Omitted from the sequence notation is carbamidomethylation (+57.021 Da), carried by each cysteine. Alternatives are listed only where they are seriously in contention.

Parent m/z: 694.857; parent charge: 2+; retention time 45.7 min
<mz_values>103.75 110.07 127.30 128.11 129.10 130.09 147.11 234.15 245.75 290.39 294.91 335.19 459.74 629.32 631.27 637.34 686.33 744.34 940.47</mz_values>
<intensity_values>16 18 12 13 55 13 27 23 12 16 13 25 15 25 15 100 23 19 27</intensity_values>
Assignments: 129.10 y1-H2O; 130.09 y1-NH3; 147.11 y1; 234.15 y2; 335.19 y3; 631.27 b5; 637.34 y11²⁺; 940.47 b8
Leading candidate: DTREELPVNTSK (very high, 99%)
Mods: none
Chemical formula: C57H97N17O23
Theoretical neutral mass: 1387.6943 Da
Backbone bonds with an ion: 6 of 11
Protein: Protein LYRIC (Mtdh, Q80WJ7)
Location: 465-476
Precursor neutral mass: 1387.699 Da
Stretches of unproven order: T2-E5, L6-V8

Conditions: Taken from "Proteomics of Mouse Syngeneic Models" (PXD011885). Taxonomy: Mus musculus. Recorded for this sample: strain: 4T1; tumor type: breast cancer; extract: membrane-enriched fraction. Digestion protease: trypsin. Fragmentation by HCD; spectra measured on Q Exactive.